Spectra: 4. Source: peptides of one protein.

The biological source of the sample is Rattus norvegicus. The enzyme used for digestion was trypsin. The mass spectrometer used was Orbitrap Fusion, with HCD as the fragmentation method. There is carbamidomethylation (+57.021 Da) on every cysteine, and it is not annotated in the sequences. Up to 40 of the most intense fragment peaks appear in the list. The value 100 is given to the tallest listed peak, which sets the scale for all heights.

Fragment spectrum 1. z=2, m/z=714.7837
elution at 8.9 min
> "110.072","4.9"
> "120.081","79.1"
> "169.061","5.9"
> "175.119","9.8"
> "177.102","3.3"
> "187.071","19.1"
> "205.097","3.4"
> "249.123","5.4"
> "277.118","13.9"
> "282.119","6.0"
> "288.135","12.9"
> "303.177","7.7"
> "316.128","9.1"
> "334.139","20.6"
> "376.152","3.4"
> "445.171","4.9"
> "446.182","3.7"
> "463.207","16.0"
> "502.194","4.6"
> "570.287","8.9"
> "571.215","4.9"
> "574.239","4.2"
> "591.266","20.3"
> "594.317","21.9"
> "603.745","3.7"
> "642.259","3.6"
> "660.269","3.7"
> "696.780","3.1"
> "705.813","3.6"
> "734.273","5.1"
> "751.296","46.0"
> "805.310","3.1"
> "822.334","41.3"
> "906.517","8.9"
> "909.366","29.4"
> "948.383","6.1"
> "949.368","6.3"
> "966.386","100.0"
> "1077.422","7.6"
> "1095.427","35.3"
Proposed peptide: EGFEGSACQCQR (secure)
Annotated peaks:
* 966.386 = y8
* 120.081 = F immonium
* 751.296 = y5
* 822.334 = y6
* 1095.427 = y9
* 909.366 = y7
* 334.139 = b3
* 591.266 = y4
* 187.071 = b2
* 463.207 = y3
* 277.118 = int. FE
* 175.119 = y1
* 316.128 = b3-H2O
* 303.177 = y2
* 1077.422 = y9-H2O
* 949.368 = y8-NH3
* 948.383 = y8-H2O
* 169.061 = b2-H2O
* 249.123 = int. FE-CO
* 734.273 = y5-NH3
* 445.171 = b4-H2O
* 502.194 = b5-H2O
* 574.239 = y4-NH3
* 446.182 = y3-NH3
* 205.097 = int. GF
* 177.102 = int. GF-CO
* 805.310 = y6-NH3

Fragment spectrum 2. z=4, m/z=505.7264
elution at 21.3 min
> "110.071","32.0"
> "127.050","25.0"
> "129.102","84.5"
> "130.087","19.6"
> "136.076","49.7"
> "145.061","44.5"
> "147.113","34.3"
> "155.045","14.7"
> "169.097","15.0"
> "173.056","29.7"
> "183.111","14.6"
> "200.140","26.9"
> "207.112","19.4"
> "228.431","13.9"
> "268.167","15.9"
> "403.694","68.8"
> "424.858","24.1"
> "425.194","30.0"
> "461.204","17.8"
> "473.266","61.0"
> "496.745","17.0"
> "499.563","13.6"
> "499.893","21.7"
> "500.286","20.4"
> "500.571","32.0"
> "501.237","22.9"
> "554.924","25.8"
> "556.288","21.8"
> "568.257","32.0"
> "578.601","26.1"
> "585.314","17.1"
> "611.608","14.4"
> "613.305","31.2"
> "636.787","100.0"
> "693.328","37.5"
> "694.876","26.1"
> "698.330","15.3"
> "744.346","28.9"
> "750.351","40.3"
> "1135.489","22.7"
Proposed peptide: DGNAYNIHVDDDRECVK (secure)
Annotated peaks:
* 636.787 = y10^2
* 129.102 = y1-H2O
* 403.694 = y6^2
* 136.076 = Y immonium
* 145.061 = a2
* 750.351 = y12^2
* 693.328 = y11^2
* 147.113 = y1
* 500.571 = y12^3
* 110.071 = H immonium
* 568.257 = y9^2
* 425.194 = y10^3 13C
* 173.056 = b2
* 578.601 = y14^3
* 554.924 = y13^3
* 424.858 = y10^3
* 130.087 = y1-NH3
* 461.204 = y7^2
* 155.045 = b2-H2O

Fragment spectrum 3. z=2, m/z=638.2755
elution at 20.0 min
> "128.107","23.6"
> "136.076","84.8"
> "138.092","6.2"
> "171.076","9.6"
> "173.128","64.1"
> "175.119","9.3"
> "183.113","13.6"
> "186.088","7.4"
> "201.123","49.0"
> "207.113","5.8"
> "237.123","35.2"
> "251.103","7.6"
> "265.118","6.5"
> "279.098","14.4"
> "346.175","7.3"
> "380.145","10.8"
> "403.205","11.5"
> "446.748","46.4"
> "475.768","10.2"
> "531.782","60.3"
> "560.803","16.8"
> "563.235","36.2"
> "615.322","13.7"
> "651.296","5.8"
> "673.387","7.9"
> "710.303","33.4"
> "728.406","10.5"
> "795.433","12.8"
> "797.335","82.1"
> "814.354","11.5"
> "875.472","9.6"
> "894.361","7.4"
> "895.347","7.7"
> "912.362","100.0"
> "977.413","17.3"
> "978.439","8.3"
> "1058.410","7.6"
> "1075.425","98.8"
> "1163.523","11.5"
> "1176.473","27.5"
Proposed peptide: VTYDSFCNNR (secure)
Annotated peaks:
* 912.362 = y7
* 1075.425 = y8
* 136.076 = Y immonium
* 797.335 = y6
* 173.128 = a2
* 201.123 = b2
* 563.235 = y4
* 237.123 = int. TY-CO
* 710.303 = y5
* 1176.473 = y9
* 279.098 = int. YD
* 183.113 = b2-H2O
* 403.205 = y3
* 380.145 = int. TYD
* 175.119 = y1
* 251.103 = int. YD-CO
* 346.175 = b3-H2O
* 265.118 = int. TY

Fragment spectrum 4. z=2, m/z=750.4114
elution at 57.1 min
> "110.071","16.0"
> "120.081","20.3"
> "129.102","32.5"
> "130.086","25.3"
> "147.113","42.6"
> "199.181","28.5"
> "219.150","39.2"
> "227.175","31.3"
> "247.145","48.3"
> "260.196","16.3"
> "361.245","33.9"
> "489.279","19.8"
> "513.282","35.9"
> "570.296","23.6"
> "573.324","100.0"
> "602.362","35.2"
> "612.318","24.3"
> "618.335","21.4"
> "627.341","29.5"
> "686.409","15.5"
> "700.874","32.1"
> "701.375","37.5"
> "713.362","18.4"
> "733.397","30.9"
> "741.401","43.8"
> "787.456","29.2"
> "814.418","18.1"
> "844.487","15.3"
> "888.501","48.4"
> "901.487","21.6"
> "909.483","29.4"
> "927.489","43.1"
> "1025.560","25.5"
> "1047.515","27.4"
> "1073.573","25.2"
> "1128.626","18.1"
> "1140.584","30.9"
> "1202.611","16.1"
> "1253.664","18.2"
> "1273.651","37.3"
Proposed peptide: VFLDHTTIPDTLK (secure)
Annotated peaks:
* 573.324 = y5
* 888.501 = y8
* 247.145 = b2
* 741.401 = p-H2O^2
* 927.489 = b8
* 147.113 = y1
* 219.150 = a2
* 701.375 = y12^2 13C
* 513.282 = y9^2
* 361.245 = y3
* 129.102 = y1-H2O
* 700.874 = y12^2
* 1140.584 = y10
* 627.341 = y11^2
* 909.483 = b8-H2O
* 787.456 = y7
* 1025.560 = y9
* 130.086 = y1-NH3
* 612.318 = b5
* 570.296 = b10^2
* 618.335 = y11-H2O^2
* 120.081 = F immonium
* 713.362 = b6
* 1253.664 = y11
* 814.418 = b7
* 260.196 = y2
* 110.071 = H immonium
* 686.409 = y6

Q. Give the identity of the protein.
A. Integrin beta (Itgb2, A0A9K3Y824).

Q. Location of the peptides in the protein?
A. VFLDHTTIPDTLK (367-379), VTYDSFCNNR (380-389), EGFEGSACQCQR (566-577), DGNAYNIHVDDDRECVK (680-696).

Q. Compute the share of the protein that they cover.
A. 52 of the 768 residues, or 7%.